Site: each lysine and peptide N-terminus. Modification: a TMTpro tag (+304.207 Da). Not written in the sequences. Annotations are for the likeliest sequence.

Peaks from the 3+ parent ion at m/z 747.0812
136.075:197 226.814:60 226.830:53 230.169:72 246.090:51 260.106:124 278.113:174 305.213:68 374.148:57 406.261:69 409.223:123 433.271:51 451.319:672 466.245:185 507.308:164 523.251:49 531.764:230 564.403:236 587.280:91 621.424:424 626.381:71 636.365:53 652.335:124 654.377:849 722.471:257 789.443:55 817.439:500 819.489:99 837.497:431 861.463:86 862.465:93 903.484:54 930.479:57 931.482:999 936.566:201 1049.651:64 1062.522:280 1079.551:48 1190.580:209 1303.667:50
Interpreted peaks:
* 451.319 = y1+
* 564.403 = y2+
* 621.424 = y3+
* 722.471 = y4+
* 837.497 = y5+
* 936.566 = y6+
* 1049.651 = y7+
* 406.261 = b1+
* 507.308 = b2+
* 654.377 = b3+
* 817.439 = b4+
* 931.482 = b5+
* 1062.522 = b6+
* 1190.580 = b7+
* 1303.667 = b8+
* 819.489 = y5-H2O+
* 636.365 = b3-H2O+
* 626.381 = a3+
* 789.443 = a4+
* 903.484 = a5+
* 246.090 = int(NM)
* 260.106 = int(MQ)
* 278.113 = int(YN)
* 374.148 = int(NMQ)
* 136.075 = imm(Y)
* 305.213 = whole tag
Rank 1: TTFYNMQLVDTGLK
Certainty: confident
Modified residues: only the fixed ones | Calculated mass: 2238.2215 Da | Backbone bonds with an ion: 13 of 13 | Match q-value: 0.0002 | Protein's organism: Bdellovibrio bacteriovorus | Stretches of unproven order: none

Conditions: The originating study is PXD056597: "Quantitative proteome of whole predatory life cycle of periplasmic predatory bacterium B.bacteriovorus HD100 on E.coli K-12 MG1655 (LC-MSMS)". Sample origin: Bdellovibrio bacteriovorus HD100. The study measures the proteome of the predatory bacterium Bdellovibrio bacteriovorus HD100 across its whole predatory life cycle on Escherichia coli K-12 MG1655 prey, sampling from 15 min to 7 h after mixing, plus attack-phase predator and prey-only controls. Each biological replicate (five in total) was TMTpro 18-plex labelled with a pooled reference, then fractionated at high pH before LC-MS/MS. Sample details: strain: HD100 and K-12 MG1655; material: cell pellet; genotype: wild type; medium: Ca/HEPES buffer. The digesting enzyme was trypsin. The spectra were recorded on Orbitrap Fusion Lumos.